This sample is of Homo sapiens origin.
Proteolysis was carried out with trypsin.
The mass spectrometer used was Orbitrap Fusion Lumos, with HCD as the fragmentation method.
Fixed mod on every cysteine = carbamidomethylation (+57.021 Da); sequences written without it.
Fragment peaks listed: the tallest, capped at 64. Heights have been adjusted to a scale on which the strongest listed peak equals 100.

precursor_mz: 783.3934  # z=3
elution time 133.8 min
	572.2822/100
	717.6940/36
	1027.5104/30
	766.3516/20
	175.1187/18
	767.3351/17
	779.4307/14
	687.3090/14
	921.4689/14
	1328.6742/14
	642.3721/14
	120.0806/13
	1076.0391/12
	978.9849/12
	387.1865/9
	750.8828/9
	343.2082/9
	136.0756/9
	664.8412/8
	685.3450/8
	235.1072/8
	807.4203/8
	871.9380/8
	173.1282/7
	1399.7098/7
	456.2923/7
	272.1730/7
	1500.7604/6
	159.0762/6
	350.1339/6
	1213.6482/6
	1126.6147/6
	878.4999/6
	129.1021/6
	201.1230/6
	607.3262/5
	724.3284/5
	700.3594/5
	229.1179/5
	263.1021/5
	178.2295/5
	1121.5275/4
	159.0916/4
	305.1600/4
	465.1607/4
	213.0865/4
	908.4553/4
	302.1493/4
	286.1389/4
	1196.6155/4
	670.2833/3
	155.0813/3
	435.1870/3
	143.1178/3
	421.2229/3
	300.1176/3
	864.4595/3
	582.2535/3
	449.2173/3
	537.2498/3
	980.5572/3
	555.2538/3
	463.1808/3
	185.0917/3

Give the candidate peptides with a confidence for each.
TGIDFSDITANSFTVHWIAPR [firm]

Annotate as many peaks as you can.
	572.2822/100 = ?
	717.6940/36 = ?
	1027.5104/30 = ?
	766.3516/20 = ?
	175.1187/18 = y1
	767.3351/17 = ?
	779.4307/14 = y6
	687.3090/14 = ?
	921.4689/14 = ?
	1328.6742/14 = ?
	642.3721/14 = y5
	120.0806/13 = imm F
	1076.0391/12 = ?
	978.9849/12 = ?
	387.1865/9 = b4
	750.8828/9 = ?
	343.2082/9 = y3
	136.0756/9 = ?
	664.8412/8 = ?
	685.3450/8 = ?
	235.1072/8 = ?
	807.4203/8 = ?
	871.9380/8 = ?
	173.1282/7 = ?
	1399.7098/7 = ?
	456.2923/7 = y4
	272.1730/7 = y2
	1500.7604/6 = ?
	159.0762/6 = b2
	350.1339/6 = int(DFS)
	1213.6482/6 = y10
	1126.6147/6 = y9
	878.4999/6 = y7
	129.1021/6 = ?
	201.1230/6 = ?
	607.3262/5 = y10++
	724.3284/5 = ?
	700.3594/5 = ?
	229.1179/5 = ?
	263.1021/5 = ?
	178.2295/5 = ?
	1121.5275/4 = ?
	159.0916/4 = imm W
	305.1600/4 = ?
	465.1607/4 = int(DFSD)
	213.0865/4 = ?
	908.4553/4 = ?
	302.1493/4 = ?
	286.1389/4 = int(GID)
	1196.6155/4 = y10-NH3
	670.2833/3 = ?
	155.0813/3 = ?
	435.1870/3 = ?
	143.1178/3 = ?
	421.2229/3 = ?
	300.1176/3 = ?
	864.4595/3 = ?
	582.2535/3 = ?
	449.2173/3 = ?
	537.2498/3 = ?
	980.5572/3 = ?
	555.2538/3 = ?
	463.1808/3 = ?
	185.0917/3 = ?

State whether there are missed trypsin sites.
The peptide contains none.

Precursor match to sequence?
Since the calculated m/z is 783.3938, the error works out to -0.6 ppm.

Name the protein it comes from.
Fibronectin (FN1, P02751), residues 1453 to 1473.

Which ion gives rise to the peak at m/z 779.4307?
m/z 779.4307 is labelled y6, which refers to the last 6 residues (HWIAPR), charge 1+.